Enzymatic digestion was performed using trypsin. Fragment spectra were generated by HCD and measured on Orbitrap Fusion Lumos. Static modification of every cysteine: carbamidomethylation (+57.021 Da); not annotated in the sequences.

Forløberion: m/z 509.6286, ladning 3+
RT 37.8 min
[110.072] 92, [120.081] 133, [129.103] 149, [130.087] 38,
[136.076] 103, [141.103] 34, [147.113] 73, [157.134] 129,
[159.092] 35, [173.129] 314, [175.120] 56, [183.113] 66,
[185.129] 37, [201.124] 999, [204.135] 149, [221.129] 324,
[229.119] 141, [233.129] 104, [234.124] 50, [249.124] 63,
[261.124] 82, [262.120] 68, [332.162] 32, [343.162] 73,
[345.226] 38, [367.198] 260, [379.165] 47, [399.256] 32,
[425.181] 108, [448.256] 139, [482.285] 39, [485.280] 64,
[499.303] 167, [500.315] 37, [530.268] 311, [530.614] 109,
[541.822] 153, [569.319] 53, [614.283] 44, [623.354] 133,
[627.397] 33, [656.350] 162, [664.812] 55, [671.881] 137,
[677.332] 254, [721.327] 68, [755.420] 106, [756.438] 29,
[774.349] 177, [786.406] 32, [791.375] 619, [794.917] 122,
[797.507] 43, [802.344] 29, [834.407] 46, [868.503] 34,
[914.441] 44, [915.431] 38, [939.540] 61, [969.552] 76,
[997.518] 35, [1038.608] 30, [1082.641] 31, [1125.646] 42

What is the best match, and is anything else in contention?
1) ALPYIGDGLKPVQR 99%

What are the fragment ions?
[(175.120, "y1"), (499.303, "y4"), (627.397, "y5"), (797.507, "y7"), (399.256, "y7²⁺"), (969.552, "y9"), (485.280, "y9²⁺"), (1082.641, "y10"), (541.822, "y10²⁺"), (623.354, "y11²⁺"), (671.881, "y12²⁺"), (185.129, "b2"), (1125.646, "b11"), (448.256, "y8-NH3²⁺"), (157.134, "a2"), (136.076, "immonium Y")]

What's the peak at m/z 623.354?
The peak at m/z 623.354 is the ion y11²⁺, which here means the last 11 residues (YIGDGLKPVQR), charge 2+.

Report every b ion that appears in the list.
b2 and b11.